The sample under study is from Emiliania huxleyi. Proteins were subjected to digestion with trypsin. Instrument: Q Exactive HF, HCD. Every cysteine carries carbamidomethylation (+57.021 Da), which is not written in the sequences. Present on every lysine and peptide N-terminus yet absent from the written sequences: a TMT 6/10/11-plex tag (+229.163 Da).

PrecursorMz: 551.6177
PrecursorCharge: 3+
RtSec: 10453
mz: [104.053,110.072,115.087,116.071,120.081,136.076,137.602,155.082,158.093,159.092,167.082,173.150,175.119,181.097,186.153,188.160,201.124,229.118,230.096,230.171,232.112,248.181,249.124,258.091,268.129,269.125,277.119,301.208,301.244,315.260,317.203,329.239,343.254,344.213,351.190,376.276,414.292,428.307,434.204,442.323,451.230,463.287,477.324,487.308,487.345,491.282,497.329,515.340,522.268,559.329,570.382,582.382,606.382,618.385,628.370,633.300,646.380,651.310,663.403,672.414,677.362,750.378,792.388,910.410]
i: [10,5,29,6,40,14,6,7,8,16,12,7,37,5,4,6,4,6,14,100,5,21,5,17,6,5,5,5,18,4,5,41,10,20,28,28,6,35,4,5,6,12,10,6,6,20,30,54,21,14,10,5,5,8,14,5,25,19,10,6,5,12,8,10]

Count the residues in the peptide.
12 amino acid residues.

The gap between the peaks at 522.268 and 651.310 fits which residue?
The residue mass of glutamate (E) is 129.043, which matches the gap of 129.042.

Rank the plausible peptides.
  VVSMPCVEAFER 0.99

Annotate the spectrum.
175.119,y1
451.230,y3
522.268,y4
651.310,y5
750.378,y6
910.410,y7
329.239,b1
428.307,b2
515.340,b3
646.380,b4
158.093,y1-NH3
434.204,y3-NH3
633.300,y5-H2O
497.329,b3-H2O
628.370,b4-H2O
301.244,a1
487.345,a3
618.385,a4
201.124,int VE-CO
229.118,int VE
230.096,int PC-CO
249.124,int FE-CO
258.091,int PC
277.119,int FE
104.053,imm. M
120.081,imm. F
230.171,cleaved tag

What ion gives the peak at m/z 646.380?
The identity of the m/z 646.380 peak is b4: the first 4 residues (VVSM), charge 1+.